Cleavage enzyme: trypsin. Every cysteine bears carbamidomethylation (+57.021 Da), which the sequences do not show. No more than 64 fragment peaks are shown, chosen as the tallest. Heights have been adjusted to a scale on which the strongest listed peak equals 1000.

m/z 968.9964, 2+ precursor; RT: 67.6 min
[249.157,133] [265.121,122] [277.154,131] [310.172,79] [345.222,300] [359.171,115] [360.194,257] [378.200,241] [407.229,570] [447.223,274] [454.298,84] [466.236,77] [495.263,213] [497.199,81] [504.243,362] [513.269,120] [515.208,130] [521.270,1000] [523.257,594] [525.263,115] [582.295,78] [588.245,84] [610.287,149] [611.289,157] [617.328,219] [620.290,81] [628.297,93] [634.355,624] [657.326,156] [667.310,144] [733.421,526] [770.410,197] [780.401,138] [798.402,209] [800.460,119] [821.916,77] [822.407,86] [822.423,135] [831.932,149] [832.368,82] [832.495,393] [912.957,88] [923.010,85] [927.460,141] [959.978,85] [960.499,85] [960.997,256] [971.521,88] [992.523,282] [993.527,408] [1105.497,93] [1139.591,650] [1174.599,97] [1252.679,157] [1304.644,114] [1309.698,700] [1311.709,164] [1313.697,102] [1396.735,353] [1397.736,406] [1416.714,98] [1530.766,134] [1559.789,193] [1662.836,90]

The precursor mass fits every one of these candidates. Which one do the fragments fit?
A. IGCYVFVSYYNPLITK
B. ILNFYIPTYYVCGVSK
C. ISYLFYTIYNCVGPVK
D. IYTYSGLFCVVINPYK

D (IYTYSGLFCVVINPYK). Matched b and y fragment ions: 0 for A, 0 for B, 1 for C and 20 for D.

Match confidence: very high
Assigned peaks:
a2: 249.157
b2: 277.154
y2: 310.172
int CVV: 359.171
b3-H2O: 360.194
b3: 378.200
y3: 407.229
y4-NH3: 504.243
y4: 521.270
b4-H2O: 523.257
b5-H2O: 610.287
y5-NH3: 617.328
b5: 628.297
y5: 634.355
b6-H2O: 667.310
y6: 733.421
a7: 770.410
y13++: 780.401
b7: 798.402
y14-H2O++: 821.916
y14-NH3++: 822.407
y14-H2O++ 13C: 822.423
y7: 832.495
b8-H2O: 927.460
parent-H2O++: 959.978
y8: 992.523
b9: 1105.497
y9: 1139.591
y10: 1252.679
y11: 1309.698
y12: 1396.735
y12 13C: 1397.736
b12: 1416.714
b13: 1530.766
y13: 1559.789